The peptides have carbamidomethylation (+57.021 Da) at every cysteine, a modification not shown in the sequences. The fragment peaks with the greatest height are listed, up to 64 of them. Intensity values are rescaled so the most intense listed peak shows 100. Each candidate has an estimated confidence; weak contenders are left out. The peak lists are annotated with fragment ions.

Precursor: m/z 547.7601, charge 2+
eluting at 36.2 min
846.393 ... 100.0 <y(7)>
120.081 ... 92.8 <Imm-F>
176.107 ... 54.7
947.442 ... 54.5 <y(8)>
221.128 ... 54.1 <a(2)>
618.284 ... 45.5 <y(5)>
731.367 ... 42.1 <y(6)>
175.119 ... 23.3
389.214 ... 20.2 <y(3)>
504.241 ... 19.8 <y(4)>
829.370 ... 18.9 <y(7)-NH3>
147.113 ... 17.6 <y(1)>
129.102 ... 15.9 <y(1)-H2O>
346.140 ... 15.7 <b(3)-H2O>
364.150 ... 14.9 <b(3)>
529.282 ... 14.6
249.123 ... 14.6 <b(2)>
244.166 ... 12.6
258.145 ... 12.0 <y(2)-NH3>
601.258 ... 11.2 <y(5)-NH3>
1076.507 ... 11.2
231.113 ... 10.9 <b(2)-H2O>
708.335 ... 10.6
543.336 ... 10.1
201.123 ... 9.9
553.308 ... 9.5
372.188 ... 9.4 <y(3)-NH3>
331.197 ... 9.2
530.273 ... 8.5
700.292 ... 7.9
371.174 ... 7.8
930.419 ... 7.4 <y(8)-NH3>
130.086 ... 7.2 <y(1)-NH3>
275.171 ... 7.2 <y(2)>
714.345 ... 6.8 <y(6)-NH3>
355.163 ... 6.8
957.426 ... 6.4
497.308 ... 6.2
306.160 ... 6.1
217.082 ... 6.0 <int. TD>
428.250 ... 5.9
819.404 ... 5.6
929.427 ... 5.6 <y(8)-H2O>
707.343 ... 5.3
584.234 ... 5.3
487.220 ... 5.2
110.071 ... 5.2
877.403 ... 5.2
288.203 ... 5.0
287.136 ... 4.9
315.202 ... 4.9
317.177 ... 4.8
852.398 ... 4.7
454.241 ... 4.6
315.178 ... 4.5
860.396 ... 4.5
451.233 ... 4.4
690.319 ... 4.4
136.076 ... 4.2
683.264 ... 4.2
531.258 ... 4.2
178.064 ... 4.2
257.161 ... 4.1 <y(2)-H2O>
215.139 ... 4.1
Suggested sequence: FTDLNDNQK
ID confidence: confident
PTMs: none
Molecular formula: C46H71N13O18
Explained intensity: 66%
Bond coverage: 8 of 8
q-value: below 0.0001
Stretches of unproven order: none

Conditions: Experimental condition: organism: Cuerna striata; material: spermatostyles (pooled from several males); extract: SDS-PAGE gel slice, in-gel tryptic digest; fraction: gel slice 3. Cleaved with trypsin. Acquisition instrument: Orbitrap Fusion Lumos.